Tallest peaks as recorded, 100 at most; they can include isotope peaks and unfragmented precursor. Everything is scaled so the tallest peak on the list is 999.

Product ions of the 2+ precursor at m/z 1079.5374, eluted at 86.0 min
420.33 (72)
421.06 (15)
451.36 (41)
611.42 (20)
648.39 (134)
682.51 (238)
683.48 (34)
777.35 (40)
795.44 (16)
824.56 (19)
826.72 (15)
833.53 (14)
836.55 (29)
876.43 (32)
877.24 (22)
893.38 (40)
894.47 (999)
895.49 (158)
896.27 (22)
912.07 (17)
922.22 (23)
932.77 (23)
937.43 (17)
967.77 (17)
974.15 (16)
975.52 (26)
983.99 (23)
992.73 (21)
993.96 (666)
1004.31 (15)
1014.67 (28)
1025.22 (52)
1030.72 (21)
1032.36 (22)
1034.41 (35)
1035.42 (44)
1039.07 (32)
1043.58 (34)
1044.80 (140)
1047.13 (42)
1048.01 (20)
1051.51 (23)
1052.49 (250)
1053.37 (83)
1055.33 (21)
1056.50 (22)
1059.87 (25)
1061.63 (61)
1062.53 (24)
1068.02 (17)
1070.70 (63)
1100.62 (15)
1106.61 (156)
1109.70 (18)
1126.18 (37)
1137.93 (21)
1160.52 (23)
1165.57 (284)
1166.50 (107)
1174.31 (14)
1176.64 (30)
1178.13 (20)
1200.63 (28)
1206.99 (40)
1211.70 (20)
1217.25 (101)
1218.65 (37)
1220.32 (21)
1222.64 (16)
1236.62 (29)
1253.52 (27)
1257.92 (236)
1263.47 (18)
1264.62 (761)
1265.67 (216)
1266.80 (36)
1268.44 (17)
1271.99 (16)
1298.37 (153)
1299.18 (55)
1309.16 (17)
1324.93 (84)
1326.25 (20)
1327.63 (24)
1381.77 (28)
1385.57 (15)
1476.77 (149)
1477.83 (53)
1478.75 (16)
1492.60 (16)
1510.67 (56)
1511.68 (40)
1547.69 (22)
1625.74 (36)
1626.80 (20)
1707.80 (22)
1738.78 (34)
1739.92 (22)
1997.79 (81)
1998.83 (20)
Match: [+304.2071]-DIDEC[+57.0215]DIVPDAC[+57.0215]K[+304.2071] [99%]
Elemental formula: C78[13C]14H150N18[15N]4O32S2
Monoisotopic mass: 2157.0579 Da
Protein: EGF-containing fibulin-like extracellular matrix protein 1 (Efemp1, O35568)
Residues: 44-56
Order taken from the database: P9-D10
Annotated peaks:
451.36	y1
611.42	y2
682.51	y3
894.47	y5
1106.61	y7
1381.77	y9
1510.67	y10
1625.74	y11
1738.78	y12
420.33	b1
648.39	b3
777.35	b4
937.43	b5
1052.49	b6
1165.57	b7
1264.62	b8
1476.77	b10
1547.69	b11
1707.80	b12
876.43	y5-H2O
975.52	y6-H2O
1034.41	b6-H2O
1236.62	a8
1070.70	parent-H2O++
683.48	y3 isotope
877.24	y5-H2O isotope
895.49	y5 isotope
1053.37	b6 isotope
1166.50	b7 isotope
1265.67	b8 isotope
1477.83	b10 isotope
1511.68	y10 isotope
1626.80	y11 isotope
1739.92	y12 isotope

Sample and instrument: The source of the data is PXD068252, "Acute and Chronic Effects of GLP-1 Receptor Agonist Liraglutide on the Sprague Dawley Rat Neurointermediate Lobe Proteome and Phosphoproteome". The biological material was derived from Rattus norvegicus. Conditions of this sample: material: neurointermediate lobe of pituitary; strain: Sprague Dawley; fraction: 12. Protein cleavage by trypsin. Tandem mass spectra were obtained on Orbitrap Fusion Lumos by means of CID fragmentation. Fragment m/z values are accurate only to about 0.5.